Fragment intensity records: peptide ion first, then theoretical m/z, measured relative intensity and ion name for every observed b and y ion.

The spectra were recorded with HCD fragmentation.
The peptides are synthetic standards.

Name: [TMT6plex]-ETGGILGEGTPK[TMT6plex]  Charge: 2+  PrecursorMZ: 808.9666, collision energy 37
359.213 35 b1, 376.276 13 y1, 460.260 14 b2, 473.328 100 y2, 517.282 8 b3,
574.303 28 b4, 631.398 19 y4, 687.387 31 b5, 760.440 4 y5, 800.472 22 b6,
817.462 16 y6, 857.493 8 b7, 930.546 10 y7, 986.536 11 b8, 1043.557 8 b9,
1144.605 9 b10, 1157.673 3 y10, 1258.720 5 y11

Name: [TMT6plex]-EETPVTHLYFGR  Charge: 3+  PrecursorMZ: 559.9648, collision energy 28
175.119 7 y1, 232.140 4 y2, 359.213 4 b1, 379.209 16 y3, 396.711 57 y6²⁺,
447.235 37 y7²⁺, 488.255 10 b2, 512.269 74 b7²⁺, 542.272 100 y4, 545.296 30 y9²⁺,
568.811 48 b8²⁺, 589.303 58 b3, 595.819 5 y10²⁺, 650.343 10 b9²⁺, 655.356 79 y5,
723.877 2 b10²⁺, 785.424 40 b5, 792.415 32 y6, 886.472 51 b6, 893.463 27 y7,
992.531 3 y8, 1089.584 2 y9

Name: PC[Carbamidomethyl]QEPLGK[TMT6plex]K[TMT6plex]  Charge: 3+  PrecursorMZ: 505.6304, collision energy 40
258.091 24 b2, 367.270 2 y2²⁺, 376.276 25 y1, 386.149 9 b3, 395.781 20 y3²⁺,
452.323 15 y4²⁺, 500.850 100 y5²⁺, 515.192 3 b4, 565.371 14 y6²⁺, 629.400 9 y7²⁺,
709.416 9 y8²⁺, 790.555 7 y3, 903.639 2 y4, 1000.692 9 y5, 1129.734 1 y6

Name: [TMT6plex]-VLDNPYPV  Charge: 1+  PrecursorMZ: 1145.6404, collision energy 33
215.139 18 y2, 329.239 32 b1, 378.202 2 y3, 442.323 20 b2, 475.255 2 y4,
557.350 100 b3, 671.393 84 b4, 768.445 38 b5, 931.509 49 b6, 1028.561 2 b7

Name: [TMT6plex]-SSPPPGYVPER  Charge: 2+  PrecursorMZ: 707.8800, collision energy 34
175.119 53 y1, 317.202 53 b1, 401.214 27 y3, 404.234 100 b2, 409.214 3 y7²⁺,
457.740 10 y8²⁺, 500.283 6 y4, 501.287 9 b3, 506.267 6 y9²⁺, 720.367 3 y6,
752.414 12 b6, 817.420 11 y7, 914.473 11 y8, 915.477 48 b7, 1011.526 24 y9,
1014.546 17 b8, 1098.558 5 y10, 1240.641 4 b10

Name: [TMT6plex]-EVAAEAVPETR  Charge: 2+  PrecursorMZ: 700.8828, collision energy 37
175.119 38 y1, 276.167 100 y2, 359.213 68 b1, 458.281 33 b2, 502.262 30 y4,
529.318 30 b3, 600.355 25 b4, 672.367 25 y6, 729.398 48 b5, 800.435 66 b6,
872.447 12 y8, 899.504 35 b7, 943.484 21 y9, 1042.553 20 y10, 1125.599 6 b9,
1226.647 3 b10

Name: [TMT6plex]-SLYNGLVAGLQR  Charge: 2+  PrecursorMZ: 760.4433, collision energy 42
175.119 100 y1, 303.178 10 y2, 317.202 97 b1, 430.286 59 b2, 473.283 12 y4,
544.320 18 y5, 593.350 30 b3, 643.389 12 y6, 707.393 21 b4, 764.414 88 b5,
813.494 21 y8, 877.498 48 b6, 927.537 21 y9, 976.567 16 b7, 1047.604 11 b8,
1090.600 26 y10, 1104.625 10 b9, 1203.684 9 y11, 1345.768 6 b11

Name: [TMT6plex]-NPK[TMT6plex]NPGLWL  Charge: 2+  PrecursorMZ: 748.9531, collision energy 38
318.181 11 y2, 344.213 49 b1, 441.266 2 b2, 456.787 53 b4²⁺, 505.313 6 b5²⁺,
533.824 100 b6²⁺, 585.340 10 y5, 590.366 91 b7²⁺, 683.406 30 b8²⁺, 699.382 2 y6,
798.524 6 b3, 912.567 18 b4, 1056.640 1 y7, 1066.641 6 b6, 1153.693 19 y8,
1179.725 7 b7

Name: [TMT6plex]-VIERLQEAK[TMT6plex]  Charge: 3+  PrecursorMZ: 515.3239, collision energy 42
329.239 37 b1, 364.237 8 b4²⁺, 376.276 100 y1, 442.323 29 b2, 447.313 43 y2,
484.808 3 b6²⁺, 487.303 13 y6²⁺, 549.329 5 b7²⁺, 571.365 22 b3, 576.355 30 y3,
608.367 9 y8²⁺, 704.414 10 y4, 817.498 11 y5

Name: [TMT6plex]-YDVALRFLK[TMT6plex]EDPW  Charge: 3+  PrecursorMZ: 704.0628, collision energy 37
302.150 15 y2, 393.234 3 b1, 474.279 6 b6²⁺, 508.260 21 b2, 604.355 100 b8²⁺,
607.329 6 b3, 678.366 12 b4, 791.450 6 b5, 801.964 6 y11²⁺, 905.019 6 b11²⁺

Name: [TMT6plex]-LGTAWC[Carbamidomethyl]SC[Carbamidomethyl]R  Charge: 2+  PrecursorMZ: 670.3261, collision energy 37
175.119 68 y1, 335.150 14 y2, 343.254 42 b1, 400.276 29 b2, 422.182 18 y3,
501.323 44 b3, 572.361 100 b4, 582.212 11 y4, 758.440 43 b5, 768.292 17 y5,
839.329 21 y6, 918.471 27 b6, 940.376 16 y7, 997.398 84 y8, 1005.503 8 b7

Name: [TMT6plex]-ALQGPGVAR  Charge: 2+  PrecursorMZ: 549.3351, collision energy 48
175.119 100 y1, 246.156 10 y2, 301.207 68 b1, 345.224 3 y3, 402.246 2 y4,
414.291 40 b2, 499.299 15 y5, 542.350 36 b3, 556.320 16 y6, 599.371 63 b4,
684.379 10 y7, 696.424 3 b5, 753.446 45 b6, 797.463 11 y8, 852.514 3 b7